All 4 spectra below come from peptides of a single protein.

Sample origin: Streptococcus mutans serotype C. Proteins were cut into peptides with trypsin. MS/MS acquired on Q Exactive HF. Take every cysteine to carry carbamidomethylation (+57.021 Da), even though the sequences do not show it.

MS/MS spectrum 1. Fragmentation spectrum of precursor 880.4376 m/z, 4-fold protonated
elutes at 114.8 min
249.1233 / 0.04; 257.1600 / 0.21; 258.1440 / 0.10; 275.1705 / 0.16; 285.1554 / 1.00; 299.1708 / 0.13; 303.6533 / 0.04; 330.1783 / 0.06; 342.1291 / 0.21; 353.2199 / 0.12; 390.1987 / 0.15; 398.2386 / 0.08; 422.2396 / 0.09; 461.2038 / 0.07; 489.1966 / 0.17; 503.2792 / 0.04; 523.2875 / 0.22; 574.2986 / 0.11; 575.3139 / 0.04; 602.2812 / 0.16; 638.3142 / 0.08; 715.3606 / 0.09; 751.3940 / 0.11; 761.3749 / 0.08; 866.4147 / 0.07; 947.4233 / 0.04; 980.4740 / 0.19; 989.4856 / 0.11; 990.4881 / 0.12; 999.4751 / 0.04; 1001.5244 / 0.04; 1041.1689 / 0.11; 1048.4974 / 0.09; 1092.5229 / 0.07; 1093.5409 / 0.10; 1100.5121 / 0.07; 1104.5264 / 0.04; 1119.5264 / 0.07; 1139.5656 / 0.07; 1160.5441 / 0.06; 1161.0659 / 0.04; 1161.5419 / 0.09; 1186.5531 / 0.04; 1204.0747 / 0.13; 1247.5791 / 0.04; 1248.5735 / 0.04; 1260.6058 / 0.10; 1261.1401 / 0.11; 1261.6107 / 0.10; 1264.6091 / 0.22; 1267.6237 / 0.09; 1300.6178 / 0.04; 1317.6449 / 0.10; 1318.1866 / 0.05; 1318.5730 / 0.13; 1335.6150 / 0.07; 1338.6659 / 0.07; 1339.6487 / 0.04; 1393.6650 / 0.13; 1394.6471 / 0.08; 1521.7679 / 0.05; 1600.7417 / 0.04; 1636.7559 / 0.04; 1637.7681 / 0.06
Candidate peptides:
1. ANVLPDEFLLSHSLQAFDKEGNLNDLDTFQK [99%]
What each peak is: y2+ (275.1705) | y3+ (422.2396) | y4+ (523.2875) | y5+ (638.3142) | y6+ (751.3940) | y7+ (866.4147) | y8+ (980.4740) | y9+ (1093.5409) | y11+ (1264.6091) | y12+ (1393.6650) | y13+ (1521.7679) | y13++ (761.3749) | y14+ (1636.7559) | y18++ (1048.4974) | y20++ (1160.5441) | y21++ (1204.0747) | y22++ (1260.6058) | y27+++ (1041.1689) | b3+ (285.1554) | b4+ (398.2386) | b27+++ (999.4751) | y2-NH3+ (258.1440) | y11-NH3+ (1247.5791) | b18-H2O++ (990.4881) | b23-H2O++ (1261.1401) | b23-NH3++ (1261.6107) | b24-H2O++ (1318.1866) | a3+ (257.1600) | internal TF (249.1233) | internal PDE (342.1291) | internal EFL (390.1987) | internal PDEF (489.1966) | internal PDEFL (602.2812) | internal PDEFLL (715.3606) | y11-NH3+ iso1 (1248.5735) | y14+ iso1 (1637.7681)

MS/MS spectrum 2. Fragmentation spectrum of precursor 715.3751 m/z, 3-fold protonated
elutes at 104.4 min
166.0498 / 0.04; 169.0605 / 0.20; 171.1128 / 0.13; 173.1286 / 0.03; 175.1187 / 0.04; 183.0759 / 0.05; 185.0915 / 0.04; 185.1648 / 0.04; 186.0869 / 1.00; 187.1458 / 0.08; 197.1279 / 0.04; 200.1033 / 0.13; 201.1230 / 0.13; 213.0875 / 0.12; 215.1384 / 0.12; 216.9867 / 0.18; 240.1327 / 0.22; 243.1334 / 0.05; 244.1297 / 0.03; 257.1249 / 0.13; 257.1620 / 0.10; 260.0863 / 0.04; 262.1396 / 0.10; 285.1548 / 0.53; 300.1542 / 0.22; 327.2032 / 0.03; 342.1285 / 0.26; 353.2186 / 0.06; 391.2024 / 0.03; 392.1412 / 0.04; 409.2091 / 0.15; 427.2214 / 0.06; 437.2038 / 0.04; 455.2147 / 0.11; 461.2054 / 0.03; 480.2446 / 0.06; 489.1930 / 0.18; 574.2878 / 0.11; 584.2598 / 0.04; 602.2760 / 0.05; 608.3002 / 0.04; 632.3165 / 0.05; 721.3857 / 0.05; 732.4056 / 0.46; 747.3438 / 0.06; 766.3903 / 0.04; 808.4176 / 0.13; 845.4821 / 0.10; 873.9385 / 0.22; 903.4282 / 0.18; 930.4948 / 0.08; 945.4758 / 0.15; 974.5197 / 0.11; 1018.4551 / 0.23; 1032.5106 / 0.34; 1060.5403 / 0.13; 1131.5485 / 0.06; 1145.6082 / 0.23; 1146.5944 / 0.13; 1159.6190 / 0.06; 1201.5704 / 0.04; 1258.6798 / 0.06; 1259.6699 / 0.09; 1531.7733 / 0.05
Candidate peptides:
1. ANVLPDEFLLSHSLQAFDK [99%]
What each peak is: y2+ (262.1396) | y3+ (409.2091) | y4+ (480.2446) | y5+ (608.3002) | y6+ (721.3857) | y7+ (808.4176) | y8+ (945.4758) | y9+ (1032.5106) | y10+ (1145.6082) | y11+ (1258.6798) | y15++ (873.9385) | b2+ (186.0869) | b3+ (285.1548) | y2-H2O+ (244.1297) | y3-H2O+ (391.2024) | b2-NH3+ (169.0605) | a3+ (257.1620) | internal LS-CO (173.1286) | internal PD-CO (185.0915) | internal QA (200.1033) | internal LS (201.1230) | internal PD (213.0875) | internal NVL (327.2032) | internal PDE (342.1285) | internal LPDE (455.2147)
Another precursor seems to contribute: LGEIDGVDYFFR, charge 2, m/z 715.85; its peaks: b2+ (171.1128) | y1+ (175.1187) | b3+ (300.1542) | y4+ (632.3165) | y5+ (747.3438) | y8+ (1018.4551) | y9+ (1131.5485)

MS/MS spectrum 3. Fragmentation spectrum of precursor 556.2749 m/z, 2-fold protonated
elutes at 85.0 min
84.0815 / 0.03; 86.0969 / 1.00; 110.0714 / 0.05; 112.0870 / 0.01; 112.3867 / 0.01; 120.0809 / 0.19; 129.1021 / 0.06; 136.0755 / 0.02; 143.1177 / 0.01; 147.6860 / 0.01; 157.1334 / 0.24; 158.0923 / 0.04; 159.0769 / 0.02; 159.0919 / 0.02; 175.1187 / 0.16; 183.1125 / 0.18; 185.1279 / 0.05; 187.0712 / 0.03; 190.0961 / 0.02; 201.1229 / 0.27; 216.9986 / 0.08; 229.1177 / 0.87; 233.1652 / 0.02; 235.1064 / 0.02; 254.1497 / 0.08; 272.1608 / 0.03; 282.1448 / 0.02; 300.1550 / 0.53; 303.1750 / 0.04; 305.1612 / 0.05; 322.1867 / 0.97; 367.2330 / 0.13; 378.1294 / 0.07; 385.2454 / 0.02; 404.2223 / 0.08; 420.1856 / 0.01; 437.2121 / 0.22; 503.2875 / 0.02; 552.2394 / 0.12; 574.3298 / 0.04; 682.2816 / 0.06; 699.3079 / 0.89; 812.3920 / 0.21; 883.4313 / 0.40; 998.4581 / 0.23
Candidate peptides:
1. LDAIFDDFR [99%]
What each peak is: y1+ (175.1187) | y2+ (322.1867) | y3+ (437.2121) | y4+ (552.2394) | y5+ (699.3079) | y6+ (812.3920) | y7+ (883.4313) | y8+ (998.4581) | b2+ (229.1177) | b3+ (300.1550) | y1-NH3+ (158.0923) | y2-NH3+ (305.1612) | y3-NH3+ (420.1856) | y5-NH3+ (682.2816) | b3-H2O+ (282.1448) | a2+ (201.1229) | a3+ (272.1608) | internal AI-CO (157.1334) | internal DA-CO (159.0769) | internal AI (185.1279) | internal DA (187.0712) | internal FDD (378.1294) | imm L/I (86.0969) | imm R-NH3 (112.0870) | imm F (120.0809)

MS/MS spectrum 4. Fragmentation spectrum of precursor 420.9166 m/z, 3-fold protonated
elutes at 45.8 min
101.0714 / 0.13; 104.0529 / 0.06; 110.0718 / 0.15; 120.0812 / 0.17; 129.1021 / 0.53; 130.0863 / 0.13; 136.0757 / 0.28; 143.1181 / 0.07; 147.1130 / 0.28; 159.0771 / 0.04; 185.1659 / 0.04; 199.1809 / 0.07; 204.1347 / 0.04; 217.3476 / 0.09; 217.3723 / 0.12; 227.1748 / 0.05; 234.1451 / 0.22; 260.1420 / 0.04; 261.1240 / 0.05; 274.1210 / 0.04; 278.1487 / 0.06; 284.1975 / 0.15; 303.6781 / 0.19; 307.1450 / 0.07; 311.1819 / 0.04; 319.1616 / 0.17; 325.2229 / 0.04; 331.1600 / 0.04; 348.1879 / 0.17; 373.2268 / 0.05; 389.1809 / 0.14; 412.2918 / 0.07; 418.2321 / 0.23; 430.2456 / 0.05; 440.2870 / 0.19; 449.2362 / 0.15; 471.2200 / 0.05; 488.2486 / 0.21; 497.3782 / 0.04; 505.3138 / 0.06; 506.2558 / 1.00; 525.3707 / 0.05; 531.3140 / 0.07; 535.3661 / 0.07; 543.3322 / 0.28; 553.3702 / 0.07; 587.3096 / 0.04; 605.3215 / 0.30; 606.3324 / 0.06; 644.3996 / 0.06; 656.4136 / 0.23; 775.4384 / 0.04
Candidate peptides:
1. MKLIGLVGTNSK [99%]
What each peak is: y1+ (147.1130) | y2+ (234.1451) | y3+ (348.1879) | y4+ (449.2362) | y5+ (506.2558) | y6+ (605.3215) | y8+ (775.4384) | b2+ (260.1420) | b3+ (373.2268) | b5+ (543.3322) | b6+ (656.4136) | y1-H2O+ (129.1021) | y1-NH3+ (130.0863) | y3-NH3+ (331.1600) | y5-H2O+ (488.2486) | y6-H2O+ (587.3096) | internal GT (159.0771) | internal LI-CO (199.1809) | internal LI (227.1748) | internal LIG (284.1975) | internal KLIG (412.2918) | imm M (104.0529)
Another precursor seems to contribute: KVPYQLIVGDK, charge 3, m/z 420.58; its peaks: y3+ (319.1616) | b3+ (325.2229) | y4+ (418.2321) | y5+ (531.3140) | y6+ (644.3996)

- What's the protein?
  NAD(P)H-dependent oxidoreductase (IGS65_002800, A0AAX1K3X4).

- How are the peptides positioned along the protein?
  MKLIGLVGTNSK (1-12), ANVLPDEFLLSHSLQAFDK (133-151), ANVLPDEFLLSHSLQAFDKEGNLNDLDTFQK (133-163), LDAIFDDFR (164-172).

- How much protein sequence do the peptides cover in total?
  26%, that is 52 of 200 residues.